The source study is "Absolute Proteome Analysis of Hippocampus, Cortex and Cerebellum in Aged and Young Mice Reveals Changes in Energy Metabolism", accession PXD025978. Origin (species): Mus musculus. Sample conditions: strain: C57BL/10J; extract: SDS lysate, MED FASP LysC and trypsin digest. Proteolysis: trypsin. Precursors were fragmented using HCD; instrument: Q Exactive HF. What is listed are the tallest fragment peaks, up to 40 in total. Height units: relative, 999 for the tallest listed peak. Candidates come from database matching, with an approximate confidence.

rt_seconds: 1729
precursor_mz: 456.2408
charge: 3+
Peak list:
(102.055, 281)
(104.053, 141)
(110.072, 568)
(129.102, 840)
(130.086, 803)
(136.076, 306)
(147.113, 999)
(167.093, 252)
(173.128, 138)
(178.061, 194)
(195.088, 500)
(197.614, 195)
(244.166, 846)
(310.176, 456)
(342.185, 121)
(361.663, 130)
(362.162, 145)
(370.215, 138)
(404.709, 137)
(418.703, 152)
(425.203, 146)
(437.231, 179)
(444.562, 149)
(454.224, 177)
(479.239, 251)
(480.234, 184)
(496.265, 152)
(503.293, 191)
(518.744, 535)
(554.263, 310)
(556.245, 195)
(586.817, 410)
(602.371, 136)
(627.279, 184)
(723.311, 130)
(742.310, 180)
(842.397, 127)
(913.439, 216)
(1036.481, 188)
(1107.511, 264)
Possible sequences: {"GHNEREIAEAIK": "99%"}
PTMs: none | Calculated monoisotopic mass: 1365.7001 Da | Precursor error: +0.4 ppm | Matched intensity: 58% | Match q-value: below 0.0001 | From protein: 45 kDa calcium-binding protein (Sdf4, Q61112) | Residues: 170-181 | Order not shown by the fragments: N3-E6
Matched peaks:
mz,ion
147.113,y1
586.817,y10++
437.231,y11+++
195.088,b2
723.311,b6
362.162,b6++
418.703,b7++
454.224,b8++
1036.481,b9
518.744,b9++
1107.511,b10
554.263,b10++
129.102,y1-H2O
130.086,y1-NH3
167.093,a2
102.055,imm. E
110.072,imm. H
Probable second peptide in the scan: QRGPGEDAMDYK [z=3] - y2 310.176, y3 425.203, b5 496.265, y4 556.245, y5 627.279, y6 742.310